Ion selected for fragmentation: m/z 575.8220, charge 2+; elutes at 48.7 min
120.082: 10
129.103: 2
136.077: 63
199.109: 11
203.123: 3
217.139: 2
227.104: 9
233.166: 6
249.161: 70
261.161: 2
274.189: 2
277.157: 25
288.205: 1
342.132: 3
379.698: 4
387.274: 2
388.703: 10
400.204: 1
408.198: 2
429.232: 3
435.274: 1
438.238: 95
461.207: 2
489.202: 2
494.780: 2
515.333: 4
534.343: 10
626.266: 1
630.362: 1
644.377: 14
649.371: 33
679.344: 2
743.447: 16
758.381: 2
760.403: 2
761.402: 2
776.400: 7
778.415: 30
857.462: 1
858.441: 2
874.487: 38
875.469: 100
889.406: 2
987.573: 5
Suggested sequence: YLMVENIRL, very strong, 99%
Chemical formula: C52H87N13O14S; Monoisotopic mass: 1149.6216 Da; Precursor mass error: +6.8 ppm; Explained intensity: 40%; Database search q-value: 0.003; From protein: Striatin-interacting protein 2 (STRIP2, Q9ULQ0); Taxon: Homo sapiens; Order not shown by the fragments: N6-I7, R8-L9
Labelled peaks: 249.161 a2 | 136.077 Y immonium | 874.487 y7 | 277.157 b2 | 743.447 y6 | 644.377 y5 | 987.573 y8 | 515.333 y4 | 429.232 y7-NH3++ | 408.198 b3 | 857.462 y7-NH3 | 288.205 y2

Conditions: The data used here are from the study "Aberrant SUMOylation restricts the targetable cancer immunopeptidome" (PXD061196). Sample organism: Homo sapiens. The peptides were analyzed without enzymatic digestion. Mass spectrometer Q Exactive, fragmentation HCD.